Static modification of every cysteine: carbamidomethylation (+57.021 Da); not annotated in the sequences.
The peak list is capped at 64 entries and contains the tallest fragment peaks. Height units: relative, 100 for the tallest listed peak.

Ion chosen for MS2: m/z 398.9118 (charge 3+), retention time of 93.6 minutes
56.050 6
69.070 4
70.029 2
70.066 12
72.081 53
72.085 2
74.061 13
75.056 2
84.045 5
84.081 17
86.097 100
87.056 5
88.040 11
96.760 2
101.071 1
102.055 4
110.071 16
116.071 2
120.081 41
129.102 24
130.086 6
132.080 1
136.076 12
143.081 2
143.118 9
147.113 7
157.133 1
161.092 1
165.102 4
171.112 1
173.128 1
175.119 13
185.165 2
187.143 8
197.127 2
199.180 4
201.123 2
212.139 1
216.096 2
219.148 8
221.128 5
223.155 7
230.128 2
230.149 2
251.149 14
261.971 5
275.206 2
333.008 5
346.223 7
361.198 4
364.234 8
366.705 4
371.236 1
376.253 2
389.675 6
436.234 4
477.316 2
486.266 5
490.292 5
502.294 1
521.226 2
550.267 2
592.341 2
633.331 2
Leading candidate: HLLIDLNTKK (very high)
Mods: none
Bond coverage: 8 of 9
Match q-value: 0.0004
Source protein: CARD domain-containing protein (TRIADDRAFT_59574, B3S613)
Residues whose order the peaks leave open: H1-L2
Ion assignments: 86.097: imm(L/I), 129.102: y(1)-H2O, 84.081: imm(K-NH3), 110.071: imm(H), 251.149: b(2), 74.061: y(1)²⁺, 88.040: imm(D), 364.234: b(3), 147.113: y(1), 346.223: b(3)-H2O, 223.155: a(2), 130.086: y(1)-NH3, 87.056: imm(N), 490.292: y(4), 376.253: y(3), 275.206: y(2), 477.316: b(4), 592.341: b(5)

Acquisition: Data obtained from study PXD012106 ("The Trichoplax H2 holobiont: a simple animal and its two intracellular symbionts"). The sample analysed here came from Trichoplax sp. H2. Sample details: material: whole animals. Proteins were digested with trypsin. Mass spectrometer: Q Exactive. Fragmentation method: HCD.